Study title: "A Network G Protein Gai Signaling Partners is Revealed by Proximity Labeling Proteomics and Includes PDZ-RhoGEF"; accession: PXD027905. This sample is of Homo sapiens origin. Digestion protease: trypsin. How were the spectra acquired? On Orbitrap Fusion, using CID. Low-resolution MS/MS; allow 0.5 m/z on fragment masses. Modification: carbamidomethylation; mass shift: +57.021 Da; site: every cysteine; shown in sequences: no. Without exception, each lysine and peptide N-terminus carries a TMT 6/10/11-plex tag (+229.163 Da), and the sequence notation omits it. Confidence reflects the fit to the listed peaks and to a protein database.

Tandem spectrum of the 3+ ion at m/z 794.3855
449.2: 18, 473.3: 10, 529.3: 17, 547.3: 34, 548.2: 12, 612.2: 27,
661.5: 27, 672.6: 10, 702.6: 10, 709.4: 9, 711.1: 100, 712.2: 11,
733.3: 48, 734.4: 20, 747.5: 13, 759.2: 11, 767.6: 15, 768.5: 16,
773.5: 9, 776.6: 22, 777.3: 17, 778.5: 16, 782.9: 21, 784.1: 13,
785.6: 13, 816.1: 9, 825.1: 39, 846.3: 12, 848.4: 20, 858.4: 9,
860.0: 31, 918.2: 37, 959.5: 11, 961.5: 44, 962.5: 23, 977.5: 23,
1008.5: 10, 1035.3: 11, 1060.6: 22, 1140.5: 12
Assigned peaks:
529.3 → b3
547.3 → y4
548.2 → y4 isotope
661.5 → b10(2+)
711.1 → b11(2+)
733.3 → y5
734.4 → y5 isotope
747.5 → b5
767.6 → y12(2+)
768.5 → b12(2+)
816.1 → b13-H2O(2+)
825.1 → b13(2+)
846.3 → y6
848.4 → b6
918.2 → b14(2+)
961.5 → y7
962.5 → y7 isotope
1008.5 → b7
1060.6 → y8
Putative peptide: EAVFATCGQQVDIWDEQR
Match confidence: 99%
Formula: C100[13C]4H158N27[15N]O34S | Matched intensity: 62% | Cleavages seen: 9 of 17 | Protein: DDB1- and CUL4-associated factor 13 (DCAF13, Q9NV06) | Taxon: Homo sapiens | Measured neutral mass: 2380.135 Da | Order not fixed by the main ion series: E1-V3, F4-A5, G8-Q10, D15-R18